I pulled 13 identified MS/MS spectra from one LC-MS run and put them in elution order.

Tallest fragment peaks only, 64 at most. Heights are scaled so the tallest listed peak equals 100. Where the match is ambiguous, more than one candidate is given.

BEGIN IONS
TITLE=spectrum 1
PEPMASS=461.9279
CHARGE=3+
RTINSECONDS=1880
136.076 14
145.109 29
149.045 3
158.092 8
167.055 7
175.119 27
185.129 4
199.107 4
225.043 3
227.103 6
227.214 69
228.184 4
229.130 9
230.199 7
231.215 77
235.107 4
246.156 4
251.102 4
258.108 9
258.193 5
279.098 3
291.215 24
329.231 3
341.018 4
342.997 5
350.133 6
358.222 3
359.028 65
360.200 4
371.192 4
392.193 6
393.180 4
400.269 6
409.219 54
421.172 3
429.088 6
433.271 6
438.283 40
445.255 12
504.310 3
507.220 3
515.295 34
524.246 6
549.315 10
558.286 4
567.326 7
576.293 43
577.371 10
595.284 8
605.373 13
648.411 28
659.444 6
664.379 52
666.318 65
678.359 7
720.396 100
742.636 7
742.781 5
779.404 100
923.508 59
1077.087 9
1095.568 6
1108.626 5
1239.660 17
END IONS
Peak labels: 291.215 y1 +K(+144.10), 438.283 y2 +F, 567.326 y3 +E, 664.379 y4 +P, 779.404 y5 +D, 1108.626 y7 +GK(+144.10), 605.373 b3 +(+144.10)-MGK(+144.10), 720.396 b4 +D, 549.315 y3-H2O, 577.371 a3, 445.255 int(GK(+144.10)D), 145.109 intact tag
Best match: (+144.10)-MGK(+144.10)DPEFK(+144.10)
Reliability: almost certain

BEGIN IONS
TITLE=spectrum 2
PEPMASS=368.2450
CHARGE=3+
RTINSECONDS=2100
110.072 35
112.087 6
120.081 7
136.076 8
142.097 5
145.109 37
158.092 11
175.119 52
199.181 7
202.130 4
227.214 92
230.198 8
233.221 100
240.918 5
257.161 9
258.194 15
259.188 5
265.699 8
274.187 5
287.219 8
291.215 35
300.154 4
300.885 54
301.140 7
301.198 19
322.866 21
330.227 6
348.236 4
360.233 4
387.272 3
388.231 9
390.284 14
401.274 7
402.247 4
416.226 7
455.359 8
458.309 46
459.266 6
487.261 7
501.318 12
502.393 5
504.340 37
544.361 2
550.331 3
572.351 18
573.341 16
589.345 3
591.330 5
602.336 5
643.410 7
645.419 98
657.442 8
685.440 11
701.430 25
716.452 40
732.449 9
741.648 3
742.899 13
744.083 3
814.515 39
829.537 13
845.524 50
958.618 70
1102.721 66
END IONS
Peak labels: 175.119 y1 +R, 274.187 y2 +V, 387.272 y3 +L, 458.309 y4 +A, 573.341 y5 +D, 845.524 y6 +K(+144.10), 258.194 b1 +(+144.10)-I, 265.699 b2^2 +K(+144.10), 645.419 b3 +D, 716.452 b4 +A, 829.537 b5 +L, 158.092 y1-NH3, 257.161 y2-NH3, 230.198 a1, 502.393 a2, 1102.721 prec, 300.154 int(DAL), 459.266 int(K(+144.10)DA), 572.351 int(K(+144.10)DAL), 112.087 Imm-R-NH3, 145.109 intact tag
Best match: (+144.10)-IK(+144.10)DALVR
Reliability: almost certain

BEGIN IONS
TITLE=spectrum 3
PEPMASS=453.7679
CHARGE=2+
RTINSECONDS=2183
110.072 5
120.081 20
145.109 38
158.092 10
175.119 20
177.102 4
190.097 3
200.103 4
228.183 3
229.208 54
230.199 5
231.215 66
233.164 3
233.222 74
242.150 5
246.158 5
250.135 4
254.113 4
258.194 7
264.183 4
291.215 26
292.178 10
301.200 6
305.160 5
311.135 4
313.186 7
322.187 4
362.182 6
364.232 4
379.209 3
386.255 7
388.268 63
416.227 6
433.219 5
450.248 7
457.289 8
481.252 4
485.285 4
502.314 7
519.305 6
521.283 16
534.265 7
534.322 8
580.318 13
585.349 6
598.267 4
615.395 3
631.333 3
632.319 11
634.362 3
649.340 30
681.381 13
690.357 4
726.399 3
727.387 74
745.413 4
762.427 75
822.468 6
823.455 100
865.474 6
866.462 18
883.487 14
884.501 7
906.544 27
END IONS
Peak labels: 175.119 y1 +R, 322.187 y2 +F, 379.209 y3 +G, 450.248 y4 +A, 521.283 y5 +A, 649.340 y6 +Q, 258.194 b1 +(+144.10)-L, 386.255 b2 +Q, 457.289 b3 +A, 585.349 b5 +AG, 158.092 y1-NH3, 305.160 y2-NH3, 362.182 y3-NH3, 433.219 y4-NH3, 632.319 y6-NH3, 230.199 a1, 120.081 Imm-F, 145.109 intact tag
Best match: (+144.10)-LQAAGFR
Reliability: almost certain

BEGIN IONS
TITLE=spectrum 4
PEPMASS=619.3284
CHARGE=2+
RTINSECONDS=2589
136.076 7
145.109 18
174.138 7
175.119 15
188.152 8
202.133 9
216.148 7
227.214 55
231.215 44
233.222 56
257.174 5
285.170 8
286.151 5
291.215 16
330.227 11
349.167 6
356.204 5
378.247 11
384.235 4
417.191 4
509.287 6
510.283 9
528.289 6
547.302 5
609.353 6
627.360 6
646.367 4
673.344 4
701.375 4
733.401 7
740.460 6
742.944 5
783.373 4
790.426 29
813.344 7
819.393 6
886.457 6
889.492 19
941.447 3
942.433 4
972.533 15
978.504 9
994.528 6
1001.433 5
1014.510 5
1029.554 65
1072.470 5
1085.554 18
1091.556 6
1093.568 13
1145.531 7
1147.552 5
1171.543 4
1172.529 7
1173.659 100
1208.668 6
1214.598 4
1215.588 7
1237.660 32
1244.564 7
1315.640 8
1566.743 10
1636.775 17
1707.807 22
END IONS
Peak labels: 175.119 y1 +R, 547.302 y4 +LMQ, 646.367 y5 +V, 733.401 y6 +S, 790.426 y7 +G, 889.492 y8 +V, 202.133 b1 +(+144.10)-G, 349.167 b2 +M(+15.99), 286.151 y2-NH3, 417.191 y3-NH3, 972.533 y9-CH4SO, 285.170 b2-CH4SO, 384.235 b3-CH4SO, 528.289 b5-CH4SO, 627.360 b6-CH4SO, 673.344 b6-H2O, 174.138 a1, 1237.660 prec, 145.109 intact tag
Best match: (+144.10)-GM(+15.99)VGSVLMQR
Reliability: highly likely

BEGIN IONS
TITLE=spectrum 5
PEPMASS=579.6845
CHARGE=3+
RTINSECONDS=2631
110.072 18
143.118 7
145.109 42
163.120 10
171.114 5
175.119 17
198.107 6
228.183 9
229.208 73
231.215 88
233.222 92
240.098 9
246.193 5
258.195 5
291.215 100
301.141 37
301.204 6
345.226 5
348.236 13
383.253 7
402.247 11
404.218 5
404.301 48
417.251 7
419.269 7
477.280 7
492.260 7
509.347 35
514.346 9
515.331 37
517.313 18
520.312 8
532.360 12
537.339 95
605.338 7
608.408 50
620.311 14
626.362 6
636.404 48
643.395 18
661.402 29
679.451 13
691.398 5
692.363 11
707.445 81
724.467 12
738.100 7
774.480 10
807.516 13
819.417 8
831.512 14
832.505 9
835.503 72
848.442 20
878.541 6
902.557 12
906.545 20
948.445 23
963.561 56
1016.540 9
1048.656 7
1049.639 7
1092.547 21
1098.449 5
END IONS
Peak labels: 291.215 y1 +K(+144.10), 404.301 y2 +L, 532.360 y3 +Q, 661.402 y4 +E, 774.480 y5 +L, 831.512 y6 +G, 902.557 y7 +A, 537.339 b3 +(+144.10)-RVH, 636.404 b4 +V, 707.445 b5 +A, 835.503 b6 +Q, 906.545 b7 +A, 963.561 b8 +G, 514.346 y3-H2O, 515.331 y3-NH3, 643.395 y4-H2O, 383.253 b2-NH3, 520.312 b3-NH3, 345.226 b5-H2O^2, 509.347 a3, 679.451 a5, 878.541 a7, 143.118 int(VA-CO), 171.114 int(VA), 110.072 Imm-H, 145.109 intact tag
Best match: (+144.10)-RVHVAQAGLEQLK(+144.10)
Reliability: almost certain

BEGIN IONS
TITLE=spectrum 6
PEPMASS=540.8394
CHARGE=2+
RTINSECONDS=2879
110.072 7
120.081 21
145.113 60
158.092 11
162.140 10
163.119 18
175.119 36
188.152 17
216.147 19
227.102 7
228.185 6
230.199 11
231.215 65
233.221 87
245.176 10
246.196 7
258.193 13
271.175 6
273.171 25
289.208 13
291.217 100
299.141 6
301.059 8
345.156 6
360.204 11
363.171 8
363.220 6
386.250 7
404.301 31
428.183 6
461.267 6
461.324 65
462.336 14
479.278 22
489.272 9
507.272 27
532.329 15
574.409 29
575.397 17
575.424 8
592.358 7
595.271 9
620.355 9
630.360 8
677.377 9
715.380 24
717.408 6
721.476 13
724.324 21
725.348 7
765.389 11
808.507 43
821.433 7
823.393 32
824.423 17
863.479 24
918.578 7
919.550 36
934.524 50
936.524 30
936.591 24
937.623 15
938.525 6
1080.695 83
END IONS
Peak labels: 291.217 y1 +K(+144.10), 404.301 y2 +L, 461.324 y3 +G, 574.409 y4 +I, 721.476 y5 +F, 808.507 y6 +S, 273.171 b1 +(+144.10)-Q, 360.204 b2 +S, 507.272 b3 +F, 620.355 b4 +I, 677.377 b5 +G, 245.176 a1, 479.278 a3, 592.358 a4, 532.329 prec-NH3^2, 120.081 Imm-F
Best match: (+144.10)-QSFIGLK(+144.10)
Reliability: highly likely

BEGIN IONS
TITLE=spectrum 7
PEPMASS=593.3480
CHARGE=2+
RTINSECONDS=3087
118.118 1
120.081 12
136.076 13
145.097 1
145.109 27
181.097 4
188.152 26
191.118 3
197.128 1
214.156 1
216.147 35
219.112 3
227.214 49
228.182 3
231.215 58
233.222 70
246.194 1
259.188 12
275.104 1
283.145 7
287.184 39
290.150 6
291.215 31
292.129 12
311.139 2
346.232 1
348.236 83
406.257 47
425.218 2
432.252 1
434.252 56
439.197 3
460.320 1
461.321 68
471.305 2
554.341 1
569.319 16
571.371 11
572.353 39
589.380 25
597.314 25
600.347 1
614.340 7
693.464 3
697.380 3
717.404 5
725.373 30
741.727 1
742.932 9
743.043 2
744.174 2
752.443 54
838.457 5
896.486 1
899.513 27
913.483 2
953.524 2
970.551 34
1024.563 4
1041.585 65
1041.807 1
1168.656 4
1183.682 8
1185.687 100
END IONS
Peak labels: 291.215 y1 +K(+144.10), 348.236 y2 +G, 461.321 y3 +L, 589.380 y4 +Q, 752.443 y5 +Y, 899.513 y6 +F, 970.551 y7 +A, 216.147 b1 +(+144.10)-A, 287.184 b2 +A, 434.252 b3 +F, 597.314 b4 +Y, 725.373 b5 +Q, 838.457 b6 +L, 571.371 y4-H2O, 572.353 y4-NH3, 953.524 y7-NH3, 188.152 a1, 259.188 a2, 406.257 a3, 569.319 a4, 697.380 a5, 1185.687 prec, 191.118 int(AF-CO), 219.112 int(AF), 283.145 int(FY-CO), 292.129 int(YQ), 311.139 int(FY), 439.197 int(FYQ), 120.081 Imm-F, 136.076 Imm-Y, 145.109 intact tag
Best match: (+144.10)-AAFYQLGK(+144.10)
Reliability: almost certain

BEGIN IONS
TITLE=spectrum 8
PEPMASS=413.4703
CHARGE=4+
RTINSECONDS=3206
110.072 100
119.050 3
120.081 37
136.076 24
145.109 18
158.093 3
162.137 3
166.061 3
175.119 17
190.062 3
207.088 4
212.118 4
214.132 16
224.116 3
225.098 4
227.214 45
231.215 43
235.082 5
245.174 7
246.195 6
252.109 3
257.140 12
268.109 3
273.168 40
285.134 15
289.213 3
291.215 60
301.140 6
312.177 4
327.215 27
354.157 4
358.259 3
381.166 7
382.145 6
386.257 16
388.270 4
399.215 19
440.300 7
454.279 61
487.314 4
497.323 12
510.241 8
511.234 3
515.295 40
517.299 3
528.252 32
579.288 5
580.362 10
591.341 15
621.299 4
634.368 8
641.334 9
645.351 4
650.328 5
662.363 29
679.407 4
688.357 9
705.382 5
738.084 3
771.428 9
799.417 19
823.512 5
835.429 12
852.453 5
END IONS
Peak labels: 291.215 y1 +K(+144.10), 454.279 y2 +Y, 591.341 y3 +H, 705.382 y4 +N, 852.453 y5 +F, 273.168 b1 +(+144.10)-Q, 386.257 b2 +I, 515.295 b3 +E, 662.363 b4 +F, 799.417 b5 +H, 688.357 y4-NH3, 835.429 y5-NH3, 245.174 a1, 358.259 a2, 634.368 a4, 771.428 a5, 224.116 int(NH-CO), 252.109 int(NH), 257.140 int(FH-CO), 285.134 int(FH), 110.072 Imm-H, 120.081 Imm-F, 136.076 Imm-Y, 145.109 intact tag
Best match: (+144.10)-QIEFHFNHYK(+144.10)
Reliability: almost certain

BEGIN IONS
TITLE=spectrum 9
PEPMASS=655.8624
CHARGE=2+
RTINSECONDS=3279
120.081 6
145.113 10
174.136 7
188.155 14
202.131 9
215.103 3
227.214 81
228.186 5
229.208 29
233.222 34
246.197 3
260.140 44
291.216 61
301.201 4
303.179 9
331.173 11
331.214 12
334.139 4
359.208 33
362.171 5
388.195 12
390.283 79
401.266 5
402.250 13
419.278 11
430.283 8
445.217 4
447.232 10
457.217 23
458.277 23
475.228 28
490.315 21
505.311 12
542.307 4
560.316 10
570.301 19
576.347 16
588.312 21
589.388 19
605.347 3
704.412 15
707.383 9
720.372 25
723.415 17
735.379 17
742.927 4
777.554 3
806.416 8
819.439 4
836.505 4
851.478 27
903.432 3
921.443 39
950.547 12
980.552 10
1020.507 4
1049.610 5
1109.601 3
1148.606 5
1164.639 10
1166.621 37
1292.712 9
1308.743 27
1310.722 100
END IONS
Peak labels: 291.216 y1 +K(+144.10), 390.283 y2 +V, 505.311 y3 +D, 576.347 y4 +A, 723.415 y5 +F, 836.505 y6 +L, 980.552 y8 +GS, 1109.601 y9 +E, 202.131 b1 +(+144.10)-G, 331.173 b2 +E, 388.195 b3 +G, 475.228 b4 +S, 588.312 b5 +L, 735.379 b6 +F, 806.416 b7 +A, 921.443 b8 +D, 1020.507 b9 +V, 457.217 b4-H2O, 570.301 b5-H2O, 903.432 b8-H2O, 174.136 a1, 303.179 a2, 447.232 a4, 560.316 a5, 707.383 a6, 1310.722 prec, 334.139 int(FAD), 120.081 Imm-F
Best match: (+144.10)-GEGSLFADVK(+144.10)
Reliability: almost certain

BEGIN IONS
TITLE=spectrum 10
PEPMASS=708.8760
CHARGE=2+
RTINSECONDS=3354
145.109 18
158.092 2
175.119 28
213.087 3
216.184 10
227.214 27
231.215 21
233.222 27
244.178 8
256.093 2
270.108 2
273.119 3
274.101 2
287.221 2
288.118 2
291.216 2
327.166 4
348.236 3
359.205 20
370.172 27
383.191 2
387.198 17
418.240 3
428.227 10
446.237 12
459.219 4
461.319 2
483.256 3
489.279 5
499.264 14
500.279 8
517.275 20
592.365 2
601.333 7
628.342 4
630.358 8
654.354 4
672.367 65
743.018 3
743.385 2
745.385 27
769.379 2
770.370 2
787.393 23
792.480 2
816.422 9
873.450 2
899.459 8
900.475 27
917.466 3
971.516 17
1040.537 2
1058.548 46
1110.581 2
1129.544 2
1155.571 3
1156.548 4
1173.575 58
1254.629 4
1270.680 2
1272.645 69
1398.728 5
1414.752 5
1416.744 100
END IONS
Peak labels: 175.119 y1 +R, 387.198 y3 +PD, 500.279 y4 +L, 601.333 y5 +T, 672.367 y6 +A, 787.393 y7 +D, 900.475 y8 +L, 971.516 y9 +A, 1058.548 y10 +S, 1173.575 y11 +D, 244.178 b1 +(+144.10)-V, 359.205 b2 +D, 446.237 b3 +S, 517.275 b4 +A, 630.358 b5 +L, 745.385 b6 +D, 816.422 b7 +A, 917.466 b8 +T, 158.092 y1-NH3, 273.119 y2-NH3, 370.172 y3-NH3, 483.256 y4-NH3, 654.354 y6-H2O, 769.379 y7-H2O, 770.370 y7-NH3, 1040.537 y10-H2O, 1155.571 y11-H2O, 1156.548 y11-NH3, 428.227 b3-H2O, 499.264 b4-H2O, 899.459 b8-H2O, 216.184 a1, 418.240 a3, 489.279 a4, 1416.744 prec, 213.087 int(PD), 256.093 int(DSA-H2O), 270.108 int(DAT-H2O), 274.101 int(DSA), 288.118 int(DAT), 145.109 intact tag
Best match: (+144.10)-VDSALDATLPDR
Reliability: almost certain

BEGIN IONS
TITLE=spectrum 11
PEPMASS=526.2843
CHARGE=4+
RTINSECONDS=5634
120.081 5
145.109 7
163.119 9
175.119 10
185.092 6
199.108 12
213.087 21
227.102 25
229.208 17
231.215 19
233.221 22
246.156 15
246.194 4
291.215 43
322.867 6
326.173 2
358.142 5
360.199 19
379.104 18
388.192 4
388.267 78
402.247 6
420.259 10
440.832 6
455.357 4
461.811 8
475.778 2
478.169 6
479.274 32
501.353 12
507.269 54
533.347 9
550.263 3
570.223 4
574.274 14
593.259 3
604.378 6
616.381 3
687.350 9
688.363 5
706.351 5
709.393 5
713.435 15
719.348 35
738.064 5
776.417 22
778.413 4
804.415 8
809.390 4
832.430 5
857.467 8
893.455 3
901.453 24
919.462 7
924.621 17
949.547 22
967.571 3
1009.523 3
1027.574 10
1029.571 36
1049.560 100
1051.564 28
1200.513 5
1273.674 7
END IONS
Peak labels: 291.215 y1 +K(+144.10), 388.267 y2 +P, 501.353 y3 +L, 616.381 y4 +D, 713.435 y5 +P, 360.199 b3 +(+144.10)-GTG, 507.269 b4 +F, 719.348 b6 +PD, 832.430 b7 +L, 919.462 b8 +S, 901.453 b8-H2O, 479.274 a4, 1051.564 prec^2, 326.173 int(PDL), 358.142 int(PEM), 570.223 int(PEMPD), 120.081 Imm-F, 145.109 intact tag
Best match: (+144.10)-GTGFPDLSLPEMPDLPK(+144.10)
Reliability: almost certain

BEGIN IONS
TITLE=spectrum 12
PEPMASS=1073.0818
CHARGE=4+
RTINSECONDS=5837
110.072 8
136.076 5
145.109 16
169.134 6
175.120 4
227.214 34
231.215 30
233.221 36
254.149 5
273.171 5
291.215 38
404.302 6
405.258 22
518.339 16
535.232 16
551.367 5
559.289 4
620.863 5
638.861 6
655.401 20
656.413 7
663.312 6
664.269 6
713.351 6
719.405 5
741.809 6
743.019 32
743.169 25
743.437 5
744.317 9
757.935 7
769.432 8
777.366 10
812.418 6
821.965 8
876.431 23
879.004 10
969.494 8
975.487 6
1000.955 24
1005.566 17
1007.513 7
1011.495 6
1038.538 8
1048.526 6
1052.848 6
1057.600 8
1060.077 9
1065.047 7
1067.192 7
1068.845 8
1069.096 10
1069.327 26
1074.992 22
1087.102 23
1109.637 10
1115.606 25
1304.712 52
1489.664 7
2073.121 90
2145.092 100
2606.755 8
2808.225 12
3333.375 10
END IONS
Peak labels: 291.215 y1 +K(+144.10), 405.258 y2 +N, 518.339 y3 +I, 655.401 y4 +H, 769.432 y5 +N, 1109.637 y8 +NLL, 273.171 b2 +(+144.10)-GA, 535.232 b4 +M(+15.99)D, 664.269 b5 +E, 777.366 b6 +L, 876.431 b7 +V, 975.487 b8 +V, 1304.712 b10 +GK(+144.10), 757.935 b12^2 +PI, 821.965 b13^2 +Q, 2073.121 b17, 1068.845 prec-NH3^4, 254.149 int(VGP), 110.072 Imm-H, 145.109 intact tag, 1069.096 prec-NH3^4 iso1
Best match: (+144.10)-GAM(+15.99)DELVVGK(+144.10)PIQLTTDVGPVIDAEAQQNLLNHINK(+144.10)
Reliability: highly likely

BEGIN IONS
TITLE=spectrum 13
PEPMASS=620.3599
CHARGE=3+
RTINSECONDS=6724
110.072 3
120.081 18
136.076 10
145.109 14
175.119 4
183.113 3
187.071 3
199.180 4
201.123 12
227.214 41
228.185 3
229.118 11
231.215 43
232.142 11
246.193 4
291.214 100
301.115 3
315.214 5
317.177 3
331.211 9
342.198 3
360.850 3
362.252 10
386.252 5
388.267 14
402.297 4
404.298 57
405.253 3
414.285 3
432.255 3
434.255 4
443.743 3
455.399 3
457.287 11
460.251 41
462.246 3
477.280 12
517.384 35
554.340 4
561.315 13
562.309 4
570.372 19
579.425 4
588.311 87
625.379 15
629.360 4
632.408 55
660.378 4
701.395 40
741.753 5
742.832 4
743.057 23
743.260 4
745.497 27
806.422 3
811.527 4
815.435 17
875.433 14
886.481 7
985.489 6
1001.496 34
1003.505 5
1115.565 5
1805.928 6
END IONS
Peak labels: 291.214 y1 +K(+144.10), 404.298 y2 +L, 517.384 y3 +L, 632.408 y4 +D, 745.497 y5 +L, 232.142 b1 +(+144.10)-S, 331.211 b2 +V, 460.251 b3 +E, 588.311 b4 +Q, 701.395 b5 +L, 815.435 b6 +N, 886.481 b7 +A, 1001.496 b8 +D, 432.255 a3, 187.071 int(AD), 201.123 int(VE-CO), 229.118 int(VE), 301.115 int(NAD), 145.109 intact tag
Best match: (+144.10)-SVEQLNADLLDLLK(+144.10)
Reliability: almost certain

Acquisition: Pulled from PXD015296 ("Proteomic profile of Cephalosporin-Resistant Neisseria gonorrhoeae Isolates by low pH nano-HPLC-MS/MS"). In terms of species, the sample is from Neisseria gonorrhoeae. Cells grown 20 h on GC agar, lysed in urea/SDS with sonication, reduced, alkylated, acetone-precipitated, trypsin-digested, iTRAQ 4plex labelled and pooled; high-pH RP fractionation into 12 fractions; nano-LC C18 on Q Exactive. Conditions of this sample: material: cells; medium: GC agar; time: 20 h growth; extract: whole-cell lysate, tryptic peptides; itraq channels: reference strain ATCC 49226 (114) and three cephalosporin-resistant clinical isolates (115, 116, 117). Cleaved with trypsin. MS/MS acquired on Q Exactive.